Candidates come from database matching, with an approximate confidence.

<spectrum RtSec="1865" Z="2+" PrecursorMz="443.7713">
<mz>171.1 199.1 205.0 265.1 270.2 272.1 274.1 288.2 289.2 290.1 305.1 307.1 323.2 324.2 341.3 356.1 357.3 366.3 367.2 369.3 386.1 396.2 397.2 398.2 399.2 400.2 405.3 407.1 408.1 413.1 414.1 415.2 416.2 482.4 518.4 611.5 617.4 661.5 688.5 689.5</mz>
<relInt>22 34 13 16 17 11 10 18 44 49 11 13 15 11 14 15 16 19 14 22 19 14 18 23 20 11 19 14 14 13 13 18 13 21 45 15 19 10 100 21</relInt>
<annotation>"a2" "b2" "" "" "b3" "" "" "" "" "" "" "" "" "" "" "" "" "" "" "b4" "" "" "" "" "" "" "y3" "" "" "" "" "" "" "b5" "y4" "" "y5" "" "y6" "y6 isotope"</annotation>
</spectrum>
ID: VVAVITER (prob. 0.98)
PTMs: none | Molecular formula: C39H71N11O12 | Calculated mass: 885.5284 Da | Precursor mass error: -0.4 ppm | Share of listed intensity explained: 39% | Source protein: Present in the outer mitochondrial membrane proteome 22 (TCDM_08534, V5BGP9) | Residues: 299-306 | Measured neutral mass: 885.528 Da | Order not fixed by the main ion series: T6-R8

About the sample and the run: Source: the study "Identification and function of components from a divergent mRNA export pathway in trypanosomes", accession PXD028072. The sample was taken from Trypanosoma cruzi Dm28c. Experimental condition: strain: Dm28c; treatment: pull-down bait TceIF4AIII. Enzyme used for proteolysis: trypsin. Acquisition instrument: LTQ Orbitrap XL ETD. MS2 resolution: low (0.5 m/z tolerance).